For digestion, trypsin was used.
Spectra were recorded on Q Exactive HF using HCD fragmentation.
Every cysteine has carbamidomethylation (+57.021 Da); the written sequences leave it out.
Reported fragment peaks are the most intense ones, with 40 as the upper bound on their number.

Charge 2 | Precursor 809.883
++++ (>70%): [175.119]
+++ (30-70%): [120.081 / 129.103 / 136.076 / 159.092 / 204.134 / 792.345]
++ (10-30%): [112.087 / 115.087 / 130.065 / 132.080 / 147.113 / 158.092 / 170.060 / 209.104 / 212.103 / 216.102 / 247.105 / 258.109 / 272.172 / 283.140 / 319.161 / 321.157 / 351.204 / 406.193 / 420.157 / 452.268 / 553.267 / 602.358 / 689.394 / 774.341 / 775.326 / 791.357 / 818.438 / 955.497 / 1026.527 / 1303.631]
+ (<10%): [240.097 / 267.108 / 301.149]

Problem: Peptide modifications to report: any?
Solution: Negative.

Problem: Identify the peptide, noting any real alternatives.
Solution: WEGGYAHESVSLGAR
Confidence: 0.99

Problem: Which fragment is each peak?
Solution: 175.119 y1 +R, 602.358 y6, 689.394 y7 +S, 818.438 y8 +E, 955.497 y9 +H, 1026.527 y10 +A, 1303.631 y13 +GGY, 158.092 y1-NH3, 112.087 imm(R-NH3), 136.076 imm(Y), 159.092 imm(W)

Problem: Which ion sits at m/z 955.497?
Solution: The peak at m/z 955.497 comes from y9, that is, the last 9 residues (HESVSLGAR), charge 1+.

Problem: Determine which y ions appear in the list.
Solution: y1, y6, y7, y8, y9, y10 and y13.